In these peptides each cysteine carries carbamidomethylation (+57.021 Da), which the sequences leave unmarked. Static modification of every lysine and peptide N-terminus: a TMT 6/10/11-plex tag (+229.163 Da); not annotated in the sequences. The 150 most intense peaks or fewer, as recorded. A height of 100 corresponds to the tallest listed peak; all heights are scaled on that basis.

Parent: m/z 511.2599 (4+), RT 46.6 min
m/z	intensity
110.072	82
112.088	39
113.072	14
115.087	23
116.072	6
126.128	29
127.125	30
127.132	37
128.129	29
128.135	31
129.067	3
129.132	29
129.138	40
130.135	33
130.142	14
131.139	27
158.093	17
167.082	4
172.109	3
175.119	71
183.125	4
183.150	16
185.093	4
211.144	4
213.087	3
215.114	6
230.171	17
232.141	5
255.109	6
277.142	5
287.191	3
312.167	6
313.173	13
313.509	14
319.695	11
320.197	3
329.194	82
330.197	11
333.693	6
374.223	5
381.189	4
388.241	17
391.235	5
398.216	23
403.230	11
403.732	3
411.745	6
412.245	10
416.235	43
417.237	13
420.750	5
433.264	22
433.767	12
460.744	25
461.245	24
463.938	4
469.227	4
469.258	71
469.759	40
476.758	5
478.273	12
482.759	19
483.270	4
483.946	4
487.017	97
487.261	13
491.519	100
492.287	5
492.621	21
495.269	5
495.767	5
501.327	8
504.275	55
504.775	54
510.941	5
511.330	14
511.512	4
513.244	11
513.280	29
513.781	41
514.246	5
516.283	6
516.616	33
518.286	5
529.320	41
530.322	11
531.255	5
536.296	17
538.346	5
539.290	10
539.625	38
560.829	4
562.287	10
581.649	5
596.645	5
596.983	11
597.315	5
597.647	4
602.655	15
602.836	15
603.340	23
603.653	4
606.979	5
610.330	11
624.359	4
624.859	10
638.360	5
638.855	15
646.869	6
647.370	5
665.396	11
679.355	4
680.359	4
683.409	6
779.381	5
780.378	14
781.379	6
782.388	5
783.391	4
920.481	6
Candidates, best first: {"GELHRDPLGARDS(ph)PGR": 0.99}
Modifications: phosphorylation on S13
Elemental formula: C79[13C]4H138N28[15N]O29P
Calculated mass: 2041.0057 Da
Mass error: +2.3 ppm
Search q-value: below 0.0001
Precursor neutral mass: 2041.010 Da
Stretches of unproven order: P7-G9, R11-D12
Interpreted peaks: immonium H at 110.072, immonium R-NH3 at 112.088, reporter at 126.128, reporter at 127.125, reporter at 127.132, reporter at 128.129, reporter at 128.135, int GA at 129.067, reporter at 129.132, reporter at 129.138, reporter at 130.135, reporter at 130.142, reporter at 131.139, y1-NH3 at 158.093, y1 at 175.119, int PL-CO at 183.150, int DP-CO at 185.093, int PL at 211.144, int DP at 213.087, y2-NH3 at 215.114, tag ion at 230.171, y2 at 232.141, b1 at 287.191, y3-NH3 at 312.167, b6³⁺ at 313.173, b6³⁺ iso1 at 313.509, y3 at 329.194, y3 iso1 at 330.197, b4²⁺ at 333.693, a2 at 388.241, y4-H3PO4 at 398.216, b5-NH3²⁺ at 403.230, b5-NH3²⁺ iso1 at 403.732, b5²⁺ at 411.745, b2 at 416.235, b2 iso1 at 417.237, b6-NH3²⁺ at 460.744, b6-NH3²⁺ iso1 at 461.245, b6²⁺ at 469.258, b6²⁺ iso1 at 469.759, a3 at 501.327, y10-H3PO4²⁺ at 504.275, y10-H3PO4²⁺ iso1 at 504.775, y5-H3PO4 at 513.244, y5-H3PO4 iso1 at 514.246, b12³⁺ at 516.283, b3 at 529.320, b3 iso1 at 530.322, int ELHR at 536.296, b9²⁺ at 602.836, b9²⁺ iso1 at 603.340, int PLGARD at 610.330, b10²⁺ at 638.360, b6-NH3 at 920.481

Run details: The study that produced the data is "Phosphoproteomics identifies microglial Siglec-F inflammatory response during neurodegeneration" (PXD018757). The sample was obtained from Mus musculus. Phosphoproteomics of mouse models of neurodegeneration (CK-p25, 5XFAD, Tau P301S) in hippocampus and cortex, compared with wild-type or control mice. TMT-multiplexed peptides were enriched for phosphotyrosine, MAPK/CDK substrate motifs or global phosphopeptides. Sample conditions: method: TMT labelled, phosphopeptide enrichment, LC-MS/MS. Protein digestion was performed with trypsin. The peptide ions were fragmented by HCD.